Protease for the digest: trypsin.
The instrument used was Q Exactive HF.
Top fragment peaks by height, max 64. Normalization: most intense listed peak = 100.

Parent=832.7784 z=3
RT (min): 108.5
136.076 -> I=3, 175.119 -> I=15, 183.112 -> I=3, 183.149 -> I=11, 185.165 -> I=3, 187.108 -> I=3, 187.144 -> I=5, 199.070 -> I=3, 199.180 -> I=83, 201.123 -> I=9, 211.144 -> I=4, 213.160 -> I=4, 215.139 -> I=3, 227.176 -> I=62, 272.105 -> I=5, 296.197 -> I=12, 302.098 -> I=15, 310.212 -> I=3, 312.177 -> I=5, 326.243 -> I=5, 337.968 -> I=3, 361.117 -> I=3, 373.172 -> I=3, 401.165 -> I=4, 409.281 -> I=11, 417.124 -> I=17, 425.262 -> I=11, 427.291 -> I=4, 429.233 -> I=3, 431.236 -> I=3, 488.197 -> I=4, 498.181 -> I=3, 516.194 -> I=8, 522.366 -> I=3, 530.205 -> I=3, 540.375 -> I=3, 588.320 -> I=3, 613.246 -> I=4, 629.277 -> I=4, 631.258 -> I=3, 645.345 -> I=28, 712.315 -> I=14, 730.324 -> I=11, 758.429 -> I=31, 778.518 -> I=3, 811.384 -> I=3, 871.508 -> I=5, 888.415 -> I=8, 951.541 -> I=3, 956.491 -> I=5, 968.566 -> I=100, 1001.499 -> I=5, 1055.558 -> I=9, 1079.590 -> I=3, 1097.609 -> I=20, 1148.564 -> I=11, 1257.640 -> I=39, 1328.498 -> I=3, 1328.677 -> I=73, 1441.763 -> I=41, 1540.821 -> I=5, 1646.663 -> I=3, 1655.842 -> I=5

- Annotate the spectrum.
  - y1, 175.119
- y2, 312.177
- y3, 425.262
- y4, 588.320
- y5, 645.345
- y6, 758.429
- y7, 871.508
- y8, 968.566
- y9, 1097.609
- y10, 1257.640
- y11, 1328.677
- y12, 1441.763
- y13, 1540.821
- y14, 1655.842
- b2, 227.176
- b3, 326.243
- b4, 427.291
- b5, 540.375
- b9, 956.491
- b10, 1055.558
- y8-NH3, 951.541
- y9-H2O, 1079.590
- b4-H2O, 409.281
- b5-H2O, 522.366
- a2, 199.180
- internal VT-H2O, 183.112
- internal PI-CO, 183.149
- internal IV-CO, 185.165
- internal TL-CO, 187.144
- internal VT, 201.123
- internal PI, 211.144
- internal IV, 213.160
- internal TL, 215.139
- internal DGE, 302.098
- internal AC[+57.0215]E, 361.117
- internal GEDV, 401.165
- internal DGED, 417.124
- internal VTLD, 429.233
- Imm-Y, 136.076

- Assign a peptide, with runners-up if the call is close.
  1. LIVTLDGEDVIAC[+57.0215]EPILGYLHR: 0.99

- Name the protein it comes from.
  NADH-quinone oxidoreductase subunit D domain-containing protein (KK1_010707, A0A151TWP9), residues 32 to 53 (other genes whose proteins hold it: 1).

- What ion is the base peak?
  The signal at m/z 968.566 corresponds to y8, namely the last 8 residues (PILGYLHR), charge 1+.

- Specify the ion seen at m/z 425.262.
  At m/z 425.262 the ion is y3, which denotes the last 3 residues (LHR), charge 1+.